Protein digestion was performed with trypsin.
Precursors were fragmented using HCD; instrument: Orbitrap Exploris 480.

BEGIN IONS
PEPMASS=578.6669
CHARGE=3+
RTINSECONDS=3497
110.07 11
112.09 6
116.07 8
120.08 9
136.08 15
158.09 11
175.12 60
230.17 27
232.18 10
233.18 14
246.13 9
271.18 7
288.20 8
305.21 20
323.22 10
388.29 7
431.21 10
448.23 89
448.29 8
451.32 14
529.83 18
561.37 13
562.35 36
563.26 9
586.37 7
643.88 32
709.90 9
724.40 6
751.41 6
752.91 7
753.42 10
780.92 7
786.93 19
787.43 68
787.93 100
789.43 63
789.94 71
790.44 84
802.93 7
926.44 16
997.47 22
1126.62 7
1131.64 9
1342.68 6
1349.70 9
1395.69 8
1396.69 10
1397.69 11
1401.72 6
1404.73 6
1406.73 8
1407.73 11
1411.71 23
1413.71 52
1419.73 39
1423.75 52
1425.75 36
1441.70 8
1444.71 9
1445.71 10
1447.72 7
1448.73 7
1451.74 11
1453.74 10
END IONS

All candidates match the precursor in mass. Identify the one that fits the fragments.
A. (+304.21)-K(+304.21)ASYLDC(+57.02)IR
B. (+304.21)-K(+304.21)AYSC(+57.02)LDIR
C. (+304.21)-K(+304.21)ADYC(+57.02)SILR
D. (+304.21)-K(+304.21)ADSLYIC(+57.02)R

Candidate A: (+304.21)-K(+304.21)ASYLDC(+57.02)IR. Compare the matched b and y ions: 10 for A, 5 for B, 4 for C and 6 for D.

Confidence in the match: 99%
Annotated peaks: 112.09 -> imm. R-NH3, 136.08 -> imm. Y, 158.09 -> y1-NH3, 175.12 -> y1, 271.18 -> y2-NH3, 288.20 -> y2, 305.21 -> whole tag, 431.21 -> y3-NH3, 448.23 -> y3, 448.29 -> b3^2, 529.83 -> b4^2, 563.26 -> y4, 586.37 -> b5^2, 643.88 -> b6^2, 926.44 -> y7, 997.47 -> y8